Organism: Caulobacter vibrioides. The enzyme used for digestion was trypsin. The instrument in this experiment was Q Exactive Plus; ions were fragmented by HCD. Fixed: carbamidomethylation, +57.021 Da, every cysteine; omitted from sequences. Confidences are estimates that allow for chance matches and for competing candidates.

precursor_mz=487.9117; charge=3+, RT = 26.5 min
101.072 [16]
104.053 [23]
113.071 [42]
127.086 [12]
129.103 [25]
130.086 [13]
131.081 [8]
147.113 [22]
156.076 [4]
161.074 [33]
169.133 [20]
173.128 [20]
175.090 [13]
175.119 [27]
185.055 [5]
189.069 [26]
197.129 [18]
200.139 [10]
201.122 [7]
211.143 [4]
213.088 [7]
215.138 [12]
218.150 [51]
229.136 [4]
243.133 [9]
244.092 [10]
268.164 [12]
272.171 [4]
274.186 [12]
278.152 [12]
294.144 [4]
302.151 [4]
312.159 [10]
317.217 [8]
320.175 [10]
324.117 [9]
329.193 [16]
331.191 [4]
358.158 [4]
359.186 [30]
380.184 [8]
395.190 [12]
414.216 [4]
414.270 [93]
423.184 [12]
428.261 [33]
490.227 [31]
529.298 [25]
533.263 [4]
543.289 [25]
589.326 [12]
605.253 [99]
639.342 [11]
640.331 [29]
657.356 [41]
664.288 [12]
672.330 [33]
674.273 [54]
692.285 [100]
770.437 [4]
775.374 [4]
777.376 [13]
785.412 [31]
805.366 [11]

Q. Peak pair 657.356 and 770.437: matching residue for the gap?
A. A gap of 113.081 fits leucine or isoleucine (L/I), residue mass 113.084.

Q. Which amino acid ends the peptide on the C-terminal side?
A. Lysine [K].

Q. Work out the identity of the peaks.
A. b6 692.285 | b5 605.253 | y4 414.270 | b6-H2O 674.273 | y2 218.150 | y6 657.356 | b4 490.227 | b3 359.186 | y6-NH3 640.331 | y1-H2O 129.103 | y5 529.298 | immonium M 104.053 | y1 147.113 | internal PV-CO 169.133 | internal PV 197.129 | immonium Q 101.072 | a7 777.376 | y1-NH3 130.086 | a6 664.288 | internal PVA 268.164 | y6-H2O 639.342 | b7 805.366 | y2-H2O 200.139 | y6-H2O(2+) 320.175 | internal QD 244.092 | y3 317.217 | y2-NH3 201.122 | internal DP 213.088 | y7 770.437 | a3 331.191

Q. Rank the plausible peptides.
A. RMAMDSLQDPVAK
Confidence in the match: high, 99%

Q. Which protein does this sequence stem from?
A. Soluble lytic murein transglycosylase SdpA (sdpA, A0A0H3C7P1), residues 75 to 87.

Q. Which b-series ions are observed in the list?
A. b3, b4, b5, b6 and b7.

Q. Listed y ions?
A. y1, y2, y3, y4, y5, y6 and y7.

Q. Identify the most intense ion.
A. m/z 692.285 is assigned as b6, that is, the first 6 residues (RMAMDS), charge 1+.